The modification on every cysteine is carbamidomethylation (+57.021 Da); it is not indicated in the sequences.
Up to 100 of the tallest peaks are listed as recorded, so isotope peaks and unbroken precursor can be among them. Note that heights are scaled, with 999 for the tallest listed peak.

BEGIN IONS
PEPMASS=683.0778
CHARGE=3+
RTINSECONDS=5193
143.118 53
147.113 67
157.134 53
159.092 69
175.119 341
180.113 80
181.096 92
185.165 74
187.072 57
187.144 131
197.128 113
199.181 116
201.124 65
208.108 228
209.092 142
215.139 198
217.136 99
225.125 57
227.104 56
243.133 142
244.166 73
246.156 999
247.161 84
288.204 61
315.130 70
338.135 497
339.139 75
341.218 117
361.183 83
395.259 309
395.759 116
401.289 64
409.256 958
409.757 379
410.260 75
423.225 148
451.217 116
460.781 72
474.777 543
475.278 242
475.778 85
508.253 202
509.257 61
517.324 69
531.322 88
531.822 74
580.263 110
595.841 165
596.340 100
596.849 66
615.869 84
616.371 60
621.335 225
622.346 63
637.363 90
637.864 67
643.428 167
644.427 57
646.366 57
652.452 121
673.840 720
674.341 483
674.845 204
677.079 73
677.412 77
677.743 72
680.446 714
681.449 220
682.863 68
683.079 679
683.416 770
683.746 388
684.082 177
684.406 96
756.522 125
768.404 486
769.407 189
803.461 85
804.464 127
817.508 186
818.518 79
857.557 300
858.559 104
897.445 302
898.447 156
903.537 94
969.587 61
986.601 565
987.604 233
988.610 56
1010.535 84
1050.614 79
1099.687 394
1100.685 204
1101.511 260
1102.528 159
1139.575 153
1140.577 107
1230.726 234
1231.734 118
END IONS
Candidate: TIRIPVHMIETINKLIR (0.99)
Modified residues: none
Chemical formula: C92H163N27O23S
Theoretical neutral mass: 2046.2136 Da
Intensity explained: 54%
Bond coverage: 11 of 16
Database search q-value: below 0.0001
Precursor neutral mass: 2046.212 Da
Stretches of unproven order: T1-I2, R3-V6, N13-K14
Annotation: y1 at 175.119, a2 at 187.144, b2-H2O at 197.128, b2 at 215.139, IE-H2O internal at 225.125, IE internal at 243.133, y2 at 288.204, y3 at 401.289, b7++ at 409.256, b7++ 13C at 409.757, b7++ 13C2 at 410.260, b8++ at 474.777, b8++ 13C at 475.278, b8++ 13C2 at 475.778, b9++ at 531.322, b9++ 13C at 531.822, b10++ at 595.841, b10++ 13C at 596.340, y10++ at 615.869, y10++ 13C at 616.371, b11-H2O++ at 637.363, b11-H2O++ 13C at 637.864, y5 at 643.428, y5 13C at 644.427, b11++ at 646.366, a6 at 652.452, precursor-H2O+++ at 677.079, precursor-H2O+++ 13C at 677.412, precursor-H2O+++ 13C2 at 677.743, b6 at 680.446, b6 13C at 681.449, precursor+++ at 683.079, precursor+++ 13C at 683.416, precursor+++ 13C2 at 683.746, precursor+++ 13C3 at 684.082, y6 at 756.522, b7 at 817.508, b7 13C at 818.518, y7 at 857.557, y7 13C at 858.559, y8-NH3 at 969.587, y8 at 986.601, y8 13C at 987.604, y8 13C2 at 988.610, y9 at 1099.687, y9 13C at 1100.685, y10 at 1230.726, y10 13C at 1231.734
Further peaks fit a co-eluting peptide: QPELEFIFDAR, 2+, precursor 682.85. Ions: y2 at 246.156, y3 at 361.183, y4 at 508.253, y5 at 621.335, y6 at 768.404, y7 at 897.445, y8 at 1010.535, y9 at 1139.575

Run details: Derived from Myxococcus xanthus DK 1622. The sample: strain: DK1622 derivative. The proteins had been digested by trypsin. Instrument | Q Exactive.